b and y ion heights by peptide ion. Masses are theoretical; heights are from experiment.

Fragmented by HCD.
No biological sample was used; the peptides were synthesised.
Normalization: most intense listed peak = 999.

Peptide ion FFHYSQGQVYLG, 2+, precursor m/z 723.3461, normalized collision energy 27
<pre>
189.12(500) y2+,
352.19(180) y3+,
432.20(130) b3+,
434.19(30) b7++,
451.26(20) y4+,
498.22(450) b8++,
547.76(500) b9++,
595.27(120) b4+,
629.29(140) b10++,
682.30(60) b5+,
685.83(20) b11++,
810.36(100) b6+,
867.38(70) b7+,
995.44(639) b8+,
1094.51(999) b9+,
1257.57(420) b10+
</pre>

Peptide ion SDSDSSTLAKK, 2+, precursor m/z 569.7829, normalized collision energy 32
<pre>
147.11(300) y1+,
203.07(999) b2+,
275.21(250) y2+,
290.10(210) b3+,
346.24(240) y3+,
367.72(100) y7++,
405.13(150) b4+,
425.24(80) y8++,
459.33(100) y4+,
468.75(859) y9++,
492.16(50) b5+,
526.27(250) y10++,
560.38(130) y5+,
647.41(270) y6+,
734.44(599) y7+,
793.32(50) b8+,
849.47(460) y8+,
936.50(809) y9+,
992.45(20) b10+,
1051.53(70) y10+
</pre>

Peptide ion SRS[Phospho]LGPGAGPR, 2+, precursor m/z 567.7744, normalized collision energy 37
<pre>
175.12(509) y1+,
244.14(350) b2+,
272.17(130) y2+,
277.66(50) y6++,
329.19(190) y3+,
400.23(110) y4+,
411.14(190) b3+,
432.19(30) b9++,
457.25(60) y5+,
554.30(519) y6+,
581.24(120) b5+,
611.33(999) y7+,
724.41(729) y8+,
735.32(60) b7+,
806.36(100) b8+,
863.38(90) b9+,
891.41(120) y9+
</pre>

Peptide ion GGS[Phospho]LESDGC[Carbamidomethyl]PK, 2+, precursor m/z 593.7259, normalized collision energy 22
<pre>
147.11(30) y1+,
244.17(300) y2+,
282.05(120) b3+,
395.13(20) b4+,
404.20(50) y3+,
461.22(180) y4+,
524.18(120) b5+,
576.24(310) y5+,
663.28(999) y6+,
792.32(899) y7+,
905.40(110) y8+,
943.29(30) b9+
</pre>

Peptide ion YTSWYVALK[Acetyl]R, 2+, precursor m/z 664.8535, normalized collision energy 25
<pre>
175.12(90) y1+,
265.12(340) b2+,
345.22(130) y2+,
352.15(70) b3+,
396.24(20) y6++,
458.31(210) y3+,
489.28(60) y7++,
529.35(669) y4+,
532.80(100) y8++,
538.23(110) b4+,
583.32(40) y9++,
628.41(739) y5+,
701.29(80) b5+,
791.48(999) y6+,
800.36(50) b6+,
871.40(20) b7+,
977.56(320) y7+,
984.48(10) b8+,
1064.59(779) y8+,
1154.59(20) b9+,
1165.64(90) y9+
</pre>

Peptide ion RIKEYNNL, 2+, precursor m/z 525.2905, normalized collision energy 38
<pre>
132.10(180) y1+,
246.14(210) y2+,
264.17(50) b4++,
270.19(609) b2+,
345.70(290) b5++,
398.29(430) b3+,
402.72(330) b6++,
459.74(220) b7++,
527.33(759) b4+,
690.39(659) b5+,
804.44(999) b6+,
918.48(260) b7+
</pre>

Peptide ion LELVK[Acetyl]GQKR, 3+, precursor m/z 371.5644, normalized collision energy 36
<pre>
175.12(330) y1+,
216.14(40) y3++,
243.13(230) b2+,
303.21(70) y2+,
329.70(370) y5++,
379.24(120) y6++,
431.27(60) y3+,
435.78(30) y7++,
488.29(929) y4+,
658.40(999) y5+,
757.47(420) y6+
</pre>

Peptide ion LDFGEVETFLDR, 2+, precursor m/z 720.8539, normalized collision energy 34
<pre>
175.12(589) y1+,
229.12(549) b2+,
290.15(170) y2+,
376.19(80) b3+,
403.23(150) y3+,
433.21(100) b4+,
550.30(240) y4+,
562.25(100) b5+,
651.35(569) y5+,
780.39(879) y6+,
790.36(30) b7+,
879.46(969) y7+,
1008.50(290) y8+,
1065.52(999) y9+,
1212.59(440) y10+,
1327.62(250) y11+
</pre>